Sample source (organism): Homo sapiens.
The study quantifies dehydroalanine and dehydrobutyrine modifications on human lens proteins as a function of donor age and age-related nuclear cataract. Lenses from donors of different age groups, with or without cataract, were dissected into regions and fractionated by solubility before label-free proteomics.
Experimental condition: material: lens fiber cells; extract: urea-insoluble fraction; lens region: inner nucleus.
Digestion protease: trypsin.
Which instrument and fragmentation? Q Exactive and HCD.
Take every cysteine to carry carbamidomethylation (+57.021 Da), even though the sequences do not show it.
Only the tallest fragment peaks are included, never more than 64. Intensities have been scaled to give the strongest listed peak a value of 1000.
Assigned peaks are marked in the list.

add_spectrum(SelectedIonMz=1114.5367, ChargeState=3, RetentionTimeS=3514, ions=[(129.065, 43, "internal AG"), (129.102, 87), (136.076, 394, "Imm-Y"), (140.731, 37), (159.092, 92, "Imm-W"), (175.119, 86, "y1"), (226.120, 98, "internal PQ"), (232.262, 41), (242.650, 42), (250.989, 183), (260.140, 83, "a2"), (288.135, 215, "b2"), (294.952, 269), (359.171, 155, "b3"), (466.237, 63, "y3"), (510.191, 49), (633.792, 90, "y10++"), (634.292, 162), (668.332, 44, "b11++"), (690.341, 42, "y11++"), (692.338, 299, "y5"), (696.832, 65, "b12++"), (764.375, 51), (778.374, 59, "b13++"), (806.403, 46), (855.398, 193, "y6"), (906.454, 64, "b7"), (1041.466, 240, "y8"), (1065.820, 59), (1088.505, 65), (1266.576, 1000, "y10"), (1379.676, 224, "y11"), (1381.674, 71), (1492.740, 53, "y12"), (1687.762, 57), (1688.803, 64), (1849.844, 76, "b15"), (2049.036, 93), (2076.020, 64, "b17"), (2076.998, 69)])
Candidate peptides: {"TWAVYERPNFAGYMYILPQGEYPEYQR": "very strong"}
PTMs: none | Mass error: +6.9 ppm | Share of listed intensity explained: 72% | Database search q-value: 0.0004 | Protein: Gamma-crystallin S (CRYGS, P22914) | Taxon: Homo sapiens | Neutral mass: 3340.588 Da | Peptide ends: one end was not made by the enzyme